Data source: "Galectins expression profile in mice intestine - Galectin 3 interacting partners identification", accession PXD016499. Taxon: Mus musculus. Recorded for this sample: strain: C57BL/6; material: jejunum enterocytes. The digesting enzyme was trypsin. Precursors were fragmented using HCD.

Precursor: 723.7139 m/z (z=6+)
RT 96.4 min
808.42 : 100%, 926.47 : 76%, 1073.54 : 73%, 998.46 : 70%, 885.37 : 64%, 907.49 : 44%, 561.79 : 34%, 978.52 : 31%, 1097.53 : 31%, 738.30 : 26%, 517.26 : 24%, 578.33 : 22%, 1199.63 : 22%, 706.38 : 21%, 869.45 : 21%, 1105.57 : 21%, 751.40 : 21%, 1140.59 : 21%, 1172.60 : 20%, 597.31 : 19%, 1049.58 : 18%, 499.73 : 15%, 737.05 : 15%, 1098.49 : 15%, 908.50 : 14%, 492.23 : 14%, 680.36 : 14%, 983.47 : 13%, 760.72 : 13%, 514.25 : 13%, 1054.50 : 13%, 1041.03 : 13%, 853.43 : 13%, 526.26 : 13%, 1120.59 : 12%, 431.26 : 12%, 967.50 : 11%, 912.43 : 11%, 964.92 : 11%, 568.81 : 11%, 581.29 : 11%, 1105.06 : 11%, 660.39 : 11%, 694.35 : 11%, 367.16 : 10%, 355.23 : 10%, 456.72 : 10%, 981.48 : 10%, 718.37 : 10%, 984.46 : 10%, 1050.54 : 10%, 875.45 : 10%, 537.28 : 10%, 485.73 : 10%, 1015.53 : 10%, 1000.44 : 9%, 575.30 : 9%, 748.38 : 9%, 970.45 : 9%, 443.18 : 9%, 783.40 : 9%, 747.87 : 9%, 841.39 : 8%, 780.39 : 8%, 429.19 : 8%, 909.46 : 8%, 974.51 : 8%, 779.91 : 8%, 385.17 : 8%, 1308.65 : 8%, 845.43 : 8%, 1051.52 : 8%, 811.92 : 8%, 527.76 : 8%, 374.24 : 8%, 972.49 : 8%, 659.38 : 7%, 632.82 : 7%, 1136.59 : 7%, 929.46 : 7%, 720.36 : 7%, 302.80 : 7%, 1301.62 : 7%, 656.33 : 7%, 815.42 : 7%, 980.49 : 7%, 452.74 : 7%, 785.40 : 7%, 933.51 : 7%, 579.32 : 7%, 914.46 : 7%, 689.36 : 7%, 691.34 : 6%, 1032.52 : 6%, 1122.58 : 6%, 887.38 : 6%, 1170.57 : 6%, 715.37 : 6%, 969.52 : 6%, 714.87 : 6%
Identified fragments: 1015.53: y8, 1308.65: y11, 779.91: y13^2, 853.43: y14^2, 967.50: y16^2, 1041.03: y17^2, 694.35: y17^3, 1105.06: y19^2, 737.05: y19^3, 1140.59: y20^2, 760.72: y20^3, 355.23: b3, 974.51: b9, 1199.63: b11, 1032.52: y17-NH3^2, 783.40: b15-H2O^2, 1120.59: b22-NH3^2, 1105.57: y19^2 isotope
Ranking:
  IIQFASGKEPQPGETVIYVAGAFDLFHIGHVDFLQEVHK (confidence 90%)
Mods: none
Molecular formula: C203H302N50O56
Monoisotopic mass: 4336.2321 Da
Error: +1.8 ppm
Intensity explained: 15%
Cleavages seen: 11 of 38
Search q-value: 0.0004
Order not shown by the fragments: I1-Q3, F4-E9, P10-Q11, P12-V19, G21-A22, D24-L25, H27-I28, G29-V31, D32-K39
Probable co-eluting peptide: ADHGDEIFLVFGYQFGNIK (3+, m/z 724.03): 374.24: y3, 431.26: y4, 578.33: y5, 706.38: y6, 869.45: y7, 885.37: b8, 926.47: y8, 998.46: b9, 1073.54: y9, 1172.60: y10, 1301.62: b12